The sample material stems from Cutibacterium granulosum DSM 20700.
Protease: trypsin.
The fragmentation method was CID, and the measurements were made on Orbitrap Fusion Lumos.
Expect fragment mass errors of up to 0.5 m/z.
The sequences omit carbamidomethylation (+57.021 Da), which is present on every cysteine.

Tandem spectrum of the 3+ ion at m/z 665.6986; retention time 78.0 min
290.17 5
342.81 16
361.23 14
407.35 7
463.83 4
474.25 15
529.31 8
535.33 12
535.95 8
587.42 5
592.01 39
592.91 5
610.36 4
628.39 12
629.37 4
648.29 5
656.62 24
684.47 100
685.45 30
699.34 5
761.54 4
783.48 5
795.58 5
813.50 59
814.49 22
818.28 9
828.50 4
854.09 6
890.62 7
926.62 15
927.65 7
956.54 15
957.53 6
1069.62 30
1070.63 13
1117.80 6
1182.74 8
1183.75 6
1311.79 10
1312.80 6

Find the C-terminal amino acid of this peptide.
R = arginine.

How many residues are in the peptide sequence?
19 residues long.

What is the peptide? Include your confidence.
LGSAAEVAEQLIEPILADR
How sure: near certain, 99%

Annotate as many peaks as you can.
684.47 [y6+]; 813.50 [y7+]; 592.01 [b12++]; 685.45 [y6+ M+1]; 1069.62 [b11+]; 656.62 [b13++]; 814.49 [y7+ M+1]; 342.81 [y6++]; 474.25 [y4+]; 956.54 [b10+]; 926.62 [y8+]; 361.23 [y3+]; 1070.63 [b11+ M+1]; 628.39 [b7+]; 535.33 [b11++]; 1311.79 [b13+]; 818.28 [b16++]; 1182.74 [b12+]; 529.31 [b6+]; 407.35 [y7++]; 927.65 [y8+ M+1]; 957.53 [b10+ M+1]; 1312.80 [b13+ M+1]; 1183.75 [b12+ M+1]; 290.17 [y2+]; 587.42 [y5+]; 699.34 [b8+]; 795.58 [y7-H2O+]; 463.83 [y8++]; 610.36 [b7-H2O+]; 761.54 [b15++]; 629.37 [b7+ M+1]; 828.50 [b9+]

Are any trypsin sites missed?
None.

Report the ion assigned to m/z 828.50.
m/z 828.50 is identified as b9+, representing the first 9 residues (LGSAAEVAE), charge 1+.